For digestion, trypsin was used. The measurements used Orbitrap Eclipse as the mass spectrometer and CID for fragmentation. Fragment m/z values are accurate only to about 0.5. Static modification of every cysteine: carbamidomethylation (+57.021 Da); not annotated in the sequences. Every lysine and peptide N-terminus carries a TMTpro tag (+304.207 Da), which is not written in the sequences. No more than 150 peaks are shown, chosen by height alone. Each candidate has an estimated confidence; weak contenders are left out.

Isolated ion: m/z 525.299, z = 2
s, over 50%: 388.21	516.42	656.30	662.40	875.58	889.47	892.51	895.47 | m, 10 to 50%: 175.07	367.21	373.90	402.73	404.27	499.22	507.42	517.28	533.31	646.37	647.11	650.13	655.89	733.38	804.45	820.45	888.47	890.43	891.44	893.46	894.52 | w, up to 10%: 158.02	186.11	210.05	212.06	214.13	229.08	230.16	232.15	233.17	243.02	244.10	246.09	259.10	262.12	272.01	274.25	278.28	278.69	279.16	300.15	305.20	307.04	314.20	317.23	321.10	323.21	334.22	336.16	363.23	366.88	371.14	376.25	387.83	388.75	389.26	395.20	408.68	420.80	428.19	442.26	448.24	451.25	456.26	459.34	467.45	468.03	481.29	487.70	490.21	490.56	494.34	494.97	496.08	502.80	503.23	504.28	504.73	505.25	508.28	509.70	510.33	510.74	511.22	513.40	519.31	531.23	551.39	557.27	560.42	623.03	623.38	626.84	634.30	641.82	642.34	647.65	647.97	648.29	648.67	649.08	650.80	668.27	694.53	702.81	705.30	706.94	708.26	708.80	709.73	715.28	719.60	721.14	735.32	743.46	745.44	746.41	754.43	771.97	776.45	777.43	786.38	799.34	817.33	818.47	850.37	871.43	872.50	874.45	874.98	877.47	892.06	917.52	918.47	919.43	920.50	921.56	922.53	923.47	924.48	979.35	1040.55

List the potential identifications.
VEEAAAR [secure]

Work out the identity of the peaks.
175.07 y1, 229.08 y2-NH3, 300.15 y3-NH3, 317.23 y3, 376.25 a1, 388.21 y4, 404.27 b1, 499.22 y5-H2O, 516.42 parent-H2O^2, 517.28 y5, 533.31 b2, 646.37 y6, 662.40 b3, 733.38 b4, 804.45 b5, 875.58 b6

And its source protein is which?
methylmalonyl-CoA mutase (KY5_0406, A0A291Q1Q7), residues 449 to 455 (not unique: other genes encoding it, 2).

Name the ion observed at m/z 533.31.
m/z 533.31 corresponds to b2, i.e. the first 2 residues (VE), charge 1+.

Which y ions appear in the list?
y1, y3, y4, y5 and y6.